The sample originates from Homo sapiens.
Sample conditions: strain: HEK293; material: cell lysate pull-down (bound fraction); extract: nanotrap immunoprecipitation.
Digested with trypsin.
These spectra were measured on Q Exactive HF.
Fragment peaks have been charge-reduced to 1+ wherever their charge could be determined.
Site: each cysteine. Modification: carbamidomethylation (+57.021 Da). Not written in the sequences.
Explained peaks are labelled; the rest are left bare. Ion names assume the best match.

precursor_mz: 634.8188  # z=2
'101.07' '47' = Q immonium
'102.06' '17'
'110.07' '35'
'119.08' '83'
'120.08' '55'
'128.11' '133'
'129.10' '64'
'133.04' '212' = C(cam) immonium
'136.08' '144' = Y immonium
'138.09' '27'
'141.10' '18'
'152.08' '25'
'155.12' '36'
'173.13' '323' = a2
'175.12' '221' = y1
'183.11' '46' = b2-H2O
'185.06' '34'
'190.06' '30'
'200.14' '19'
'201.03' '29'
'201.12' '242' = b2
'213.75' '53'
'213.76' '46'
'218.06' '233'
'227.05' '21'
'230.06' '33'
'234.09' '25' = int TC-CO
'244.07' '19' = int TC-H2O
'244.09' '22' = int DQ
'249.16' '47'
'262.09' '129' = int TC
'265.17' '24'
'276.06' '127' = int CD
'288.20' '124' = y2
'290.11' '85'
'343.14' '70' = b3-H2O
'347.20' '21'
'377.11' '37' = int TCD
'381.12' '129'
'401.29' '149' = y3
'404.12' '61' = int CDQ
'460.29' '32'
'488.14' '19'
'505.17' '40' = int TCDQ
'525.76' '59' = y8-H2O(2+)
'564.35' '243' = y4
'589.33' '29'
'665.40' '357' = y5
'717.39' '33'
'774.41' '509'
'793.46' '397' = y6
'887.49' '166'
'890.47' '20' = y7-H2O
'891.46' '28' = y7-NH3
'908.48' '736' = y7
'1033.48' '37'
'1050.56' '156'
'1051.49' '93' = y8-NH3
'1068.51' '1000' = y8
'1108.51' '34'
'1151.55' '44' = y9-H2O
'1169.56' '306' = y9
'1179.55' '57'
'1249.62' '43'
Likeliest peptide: VTCDQTYLLR
Match probability: 99%
Alternatives: none
Modifications: only the fixed ones; Formula: C54H89N15O18S; Calculated monoisotopic mass: 1267.6231 Da; Precursor mass error: -0.0 ppm; Share of listed intensity explained: 69%; Backbone bonds with an ion: 9 of 9; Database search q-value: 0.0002; Taxon: Homo sapiens; Precursor neutral mass: 1267.623 Da